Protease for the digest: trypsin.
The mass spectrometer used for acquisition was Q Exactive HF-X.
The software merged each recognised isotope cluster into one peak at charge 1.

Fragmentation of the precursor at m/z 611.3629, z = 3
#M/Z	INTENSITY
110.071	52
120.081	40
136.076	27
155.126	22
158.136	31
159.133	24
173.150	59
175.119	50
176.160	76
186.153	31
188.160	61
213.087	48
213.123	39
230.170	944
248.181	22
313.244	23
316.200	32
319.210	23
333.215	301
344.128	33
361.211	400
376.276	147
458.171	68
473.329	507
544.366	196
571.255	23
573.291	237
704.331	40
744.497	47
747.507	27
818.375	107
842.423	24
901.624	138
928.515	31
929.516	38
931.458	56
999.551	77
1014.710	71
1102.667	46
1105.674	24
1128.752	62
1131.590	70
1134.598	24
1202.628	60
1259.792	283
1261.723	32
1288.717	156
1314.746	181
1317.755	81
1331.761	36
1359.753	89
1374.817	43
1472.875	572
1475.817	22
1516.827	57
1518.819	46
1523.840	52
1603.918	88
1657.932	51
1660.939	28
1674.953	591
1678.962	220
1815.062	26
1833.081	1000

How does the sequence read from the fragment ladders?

With a charge of 3+, the precursor at m/z 611.3629 amounts to 1831.067 Da as a neutral molecule.

y ladder, starting at 19.018 for water plus a proton, read from the C-terminus:
y1 376.276: +357.258 = K(+229.16)
y2 473.329: +97.053 = P
y3 544.366: +71.037 = A
y4 901.624: +357.258 = K(+229.16)
y5 1014.710: +113.086 = L/I
y6 1128.752: +114.042 = N
y7 1259.792: +131.040 = M
y8 1374.817: +115.025 = D
Taking the last y ion from MH+ leaves 457.26 = a gap (could be D + L/I, or E + V, or M + P, or N + N, after taking off the terminal +229.16, in either order)

b series | from N-terminus | start H+ (1.007):
b1 361.211: +360.204 = M with the terminal +229.16
b3 573.291: +212.080 = a gap (could be D + P, in either order)
b4 704.331: +131.040 = M
b5 818.375: +114.044 = N
b6 931.458: +113.083 = L/I
b7 1288.717: +357.259 = K(+229.16)
b8 1359.753: +71.036 = A
From the final b ion to the whole peptide (MH+ minus water): 454.31 = a gap (could be K(+229.16) + P, in either order)

Between the cleavages of b 361.211 and y 1374.817, by the precursor mass: 97.05 = P

Sequence matched: (+229.16)-MPDMNIK(+229.16)APK(+229.16) (theoretical mass 1831.067 Da). Telling L from I takes more than these masses.

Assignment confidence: 99%
What each peak is: tag ion (230.17); a1 (333.22); internal PDM (344.13); b1 (361.21); y1 (376.28); internal PDMN (458.17); y2 (473.33); y3 (544.37); internal PDMNI (571.26); b3 (573.29); b4 (704.33); b5 (818.38); y4 (901.62); internal PDMNIK(+229.16) (928.52); b6 (931.46); y5 (1014.71); y6 (1128.75); y7 (1259.79); b7 (1288.72); a8 (1331.76); b8 (1359.75); y8 (1374.82)